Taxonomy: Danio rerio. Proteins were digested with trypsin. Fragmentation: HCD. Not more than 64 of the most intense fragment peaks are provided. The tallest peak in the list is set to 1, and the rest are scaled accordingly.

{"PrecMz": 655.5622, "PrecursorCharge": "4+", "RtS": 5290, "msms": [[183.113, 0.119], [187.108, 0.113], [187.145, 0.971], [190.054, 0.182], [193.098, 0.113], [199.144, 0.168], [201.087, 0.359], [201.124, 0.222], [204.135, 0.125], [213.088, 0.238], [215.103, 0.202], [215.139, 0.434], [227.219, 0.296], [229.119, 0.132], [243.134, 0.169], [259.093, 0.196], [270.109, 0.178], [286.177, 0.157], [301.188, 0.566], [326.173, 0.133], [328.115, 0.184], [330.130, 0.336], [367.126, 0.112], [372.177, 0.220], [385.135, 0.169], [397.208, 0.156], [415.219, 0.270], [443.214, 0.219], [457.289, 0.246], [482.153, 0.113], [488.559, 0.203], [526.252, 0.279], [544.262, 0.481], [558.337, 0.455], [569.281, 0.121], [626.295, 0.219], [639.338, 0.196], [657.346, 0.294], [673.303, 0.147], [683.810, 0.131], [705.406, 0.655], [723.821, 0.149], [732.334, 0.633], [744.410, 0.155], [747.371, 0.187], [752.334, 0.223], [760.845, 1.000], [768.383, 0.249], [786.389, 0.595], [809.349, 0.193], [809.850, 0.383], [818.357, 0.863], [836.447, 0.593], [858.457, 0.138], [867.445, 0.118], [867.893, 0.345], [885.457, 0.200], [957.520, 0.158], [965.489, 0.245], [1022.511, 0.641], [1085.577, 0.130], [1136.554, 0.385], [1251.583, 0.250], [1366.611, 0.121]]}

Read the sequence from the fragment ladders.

Precursor (4+) at m/z 655.5622: neutral mass 2618.220 Da.

In the y series, reading runs from the C-terminus and begins at water plus a proton (19.018):
y2 204.135: +185.117 = a gap that may be G + K (this step gives no order)
y3 301.188: +97.053 = P
y4 457.289: +156.101 = R
y5 558.337: +101.048 = T
y6 705.406: +147.069 = F
y7 836.447: +131.041 = M
y8 965.489: +129.042 = E
y9 1022.511: +57.022 = G
y10 1136.554: +114.043 = N
y11 1251.583: +115.029 = D
y12 1366.611: +115.028 = D
From the final y ion to the full peptide (MH+): 1252.62 = a stretch of undetermined residues

The b-ion series, read from the N-terminus, with a start of 1.007 (one proton):
b2 215.139: +214.132 = a gap that may be L/I + T (this step gives no order)
b3 286.177: +71.038 = A
b4 415.219: +129.042 = E
b5 544.262: +129.043 = E
b6 657.346: +113.084 = L/I
b7 786.389: +129.043 = E
b8 885.457: +99.068 = V

The complement of y 1366.611 lies 368.17 from b 885.457: a stretch of undetermined residues

Result: (214.132 Da)AEELEV(368.17 Da)DDNGEMFTRP(185.117 Da), incomplete where a mass is shown. Any L could be I.

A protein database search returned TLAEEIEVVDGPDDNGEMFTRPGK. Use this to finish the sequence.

TL weighs 214.132, for the gap of 214.132.
VDGP weighs 368.170, for the gap of 368.17.
GK weighs 185.116, for the gap of 185.117.
Calculated mass 2618.217 Da; observed 2618.220 Da.

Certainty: almost certain
Explained peaks: 187.108 y2-NH3, 187.145 a2, 199.144 int VV, 201.087 int AE, 201.124 int EV-CO, 204.135 y2, 213.088 int PD, 215.103 int VD, 215.139 b2, 229.119 int EV, 243.134 int EI, 259.093 int EE, 270.109 int DGP, 286.177 b3, 301.188 y3, 328.115 int PDD, 330.130 int AEE, 372.177 int EEI, 385.135 int DGPD, 397.208 b4-H2O, 415.219 b4, 443.214 int LAEE, 457.289 y4, 488.559 y13+++, 526.252 b5-H2O, 544.262 b5, 558.337 y5, 626.295 y11++, 639.338 b6-H2O, 657.346 b6, 683.810 y12++, 705.406 y6, 723.821 y13-NH3++, 732.334 y13++, 752.334 y14-NH3++, 760.845 y14++, 768.383 b7-H2O, 786.389 b7, 809.349 y15-H2O++, 809.850 y15-NH3++, 818.357 y15++, 836.447 y7, 867.445 b8-H2O, 867.893 y16++, 885.457 b8, 965.489 y8, 1022.511 y9, 1136.554 y10, 1251.583 y11, 1366.611 y12